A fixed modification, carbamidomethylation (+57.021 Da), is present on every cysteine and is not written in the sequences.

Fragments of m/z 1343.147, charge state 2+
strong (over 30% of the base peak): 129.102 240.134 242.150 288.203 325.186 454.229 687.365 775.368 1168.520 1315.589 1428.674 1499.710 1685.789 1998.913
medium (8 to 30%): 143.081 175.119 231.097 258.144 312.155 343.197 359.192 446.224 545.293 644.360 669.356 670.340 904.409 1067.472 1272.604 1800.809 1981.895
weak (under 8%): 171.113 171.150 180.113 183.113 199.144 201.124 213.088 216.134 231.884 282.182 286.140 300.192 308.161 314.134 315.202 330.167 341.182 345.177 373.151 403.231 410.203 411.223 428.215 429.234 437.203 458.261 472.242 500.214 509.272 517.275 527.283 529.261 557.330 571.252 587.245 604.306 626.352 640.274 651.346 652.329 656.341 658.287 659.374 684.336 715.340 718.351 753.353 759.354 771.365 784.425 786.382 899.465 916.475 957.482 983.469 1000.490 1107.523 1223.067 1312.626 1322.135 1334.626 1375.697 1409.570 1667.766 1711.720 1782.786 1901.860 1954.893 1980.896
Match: (carb)-VVTEKSPTDWALFTYEGNSNDIR
Confidence: firm, 99%
Runners-up: n/a
Molecular formula: C118H177N31O41; Calculated mass: 2684.2718 Da; Matched intensity: 80%; Bond coverage: 21 of 22; Protein: Drebrin-like protein (DBNL, Q9UJU6); Protein positions: 19-41; Measured neutral mass: 2684.279 Da; Residues whose order the peaks leave open: K5-S6
Assigned peaks:
ion	m/z
y17	1998.913
y2	288.203
y14	1685.789
b3-H2O	325.186
b2	242.150
y11	1315.589
y12	1428.674
y7	775.368
y10	1168.520
EK-H2O internal	240.134
b4-H2O	454.229
y13	1499.710
b6	687.365
y9	1067.472
b1	143.081
TEK internal	359.192
b3	343.197
y8	904.409
y1	175.119
y17-NH3	1981.895
VTE-H2O internal	312.155
TE internal	231.097
TEKS internal	446.224
EK internal	258.144
b6-H2O	669.356
y15	1800.809
b6-NH3	670.340
y17-H2O	1980.896
TEK-H2O internal	341.182
PTD internal	314.134
y19 2+	1107.523
b9	1000.490
VTEK internal	458.261
EKS internal	345.177
PTDWAL internal	684.336
VT internal	201.124
VT-H2O internal	183.113
b4	472.242
y5	604.306
PTDWA internal	571.252
y3	403.231
VTE internal	330.167
a6	659.374
y16	1901.860
precursor-NH3 2+	1334.626
y6	718.351
PTDW internal	500.214
y4	517.275
y14-H2O	1667.766
TE-H2O internal	213.088
b9-NH3	983.469
a3	315.202
DWA internal	373.151
KS internal	216.134
b7	784.425
SPT internal	286.140

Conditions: This sample is of Homo sapiens origin. Recorded for this sample: clinical group: histologically normal; time: adult; material: natural killer cells; extract: basic reversed-phase peptide fractionation; method: basic reversed-phase fractionation, LTQ Orbitrap Elite; fraction: 15. Proteolysis: trypsin. Fragmentation was carried out by HCD.